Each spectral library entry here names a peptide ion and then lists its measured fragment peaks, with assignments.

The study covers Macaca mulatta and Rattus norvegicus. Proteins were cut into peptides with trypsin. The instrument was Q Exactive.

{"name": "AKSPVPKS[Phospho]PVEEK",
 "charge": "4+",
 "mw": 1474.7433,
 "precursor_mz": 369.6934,
 "masses": [123.026,129.102,130.086,137.096,139.021,147.113,169.134,178.618,180.011,182.027,185.092,198.123,200.139,205.642,211.053,211.133,226.155,228.152,229.143,258.145,266.149,269.160,276.156,287.171,291.098,295.177,327.078,333.072,341.182,366.213,367.195,384.223,387.186,405.198,448.247,497.237,561.279,601.319,670.339,798.434],
 "heights": [100.0,92.2,19.1,8.1,10.8,24.7,9.6,56.3,11.2,13.6,8.2,11.1,14.5,8.8,11.4,28.3,38.7,46.1,35.5,15.0,8.1,10.2,17.0,11.9,14.2,19.0,42.2,42.7,36.8,10.6,10.5,42.6,28.8,11.4,18.7,28.5,13.5,27.6,27.9,8.9],
 "assignment": ["","y1-H2O","y1-NH3","","","y1","","","","","","","b2","","","","","","","y2-H2O","","b3-H2O","y2","b3","","","","","","b4-H2O","b4-NH3","b4","y3-H2O","y3","y8-H3PO4 2+","y8 2+","","y5","y6-H3PO4","y7-H3PO4"]}
Assignment confidence: very high

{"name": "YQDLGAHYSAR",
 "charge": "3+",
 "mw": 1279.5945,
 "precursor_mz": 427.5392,
 "masses": [91.055,110.071,119.049,120.081,129.102,130.086,136.061,136.075,137.009,147.044,147.112,150.077,157.084,175.119,181.096,200.139,201.123,209.139,218.150,237.134,283.115,283.929,285.932,286.138,295.114,312.970,313.964,317.158,333.187,381.187,437.729,495.242,496.248,497.260,524.281,550.760,618.380,625.309,633.308,761.367],
 "heights": [6.5,41.8,9.1,16.0,43.4,13.2,66.9,100.0,7.2,14.5,21.8,15.6,11.8,21.2,16.5,11.8,18.5,13.9,7.5,10.5,11.1,11.5,8.1,7.1,13.5,6.5,31.8,15.2,12.7,13.5,9.3,8.1,26.7,6.2,7.0,11.7,13.0,10.8,18.9,19.0],
 "assignment": ["","Imm-H","","","","","","Imm-Y","","","","","","y1","","","","","","","","","","DLG internal","","","","y5 2+","y3","y7 2+","y8 2+","y9 2+","y4","","","y10-NH3 2+","","","y5","y7"]}
Assignment confidence: very high

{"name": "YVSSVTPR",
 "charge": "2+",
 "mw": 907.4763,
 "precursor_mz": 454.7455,
 "masses": [70.065,72.081,84.045,84.081,86.097,101.071,102.055,110.071,120.081,129.102,130.086,136.075,147.076,147.112,183.148,193.054,203.102,217.082,233.164,235.143,255.144,256.127,261.156,263.138,267.119,272.171,287.040,312.163,339.183,346.790,356.190,373.220,472.285,495.267,559.317,602.324,628.331,646.349,677.357,745.419],
 "heights": [13.7,24.2,1.8,7.8,11.1,2.0,3.9,1.4,22.4,10.0,1.5,96.2,1.6,1.9,1.9,3.9,4.7,1.8,9.1,91.6,11.9,1.6,1.5,14.6,5.2,4.8,2.2,1.5,1.7,1.4,1.9,6.2,4.6,3.6,10.7,7.0,3.6,100.0,1.6,7.4],
 "assignment": ["Imm-P","Imm-V","","","","","","","","","","Imm-Y","","","","","","","","a2","y2-NH3","","","b2","","y2","","","","","y3-NH3","y3","y4","","y5","","y6-H2O","y6","","y7"]}
Assignment confidence: very high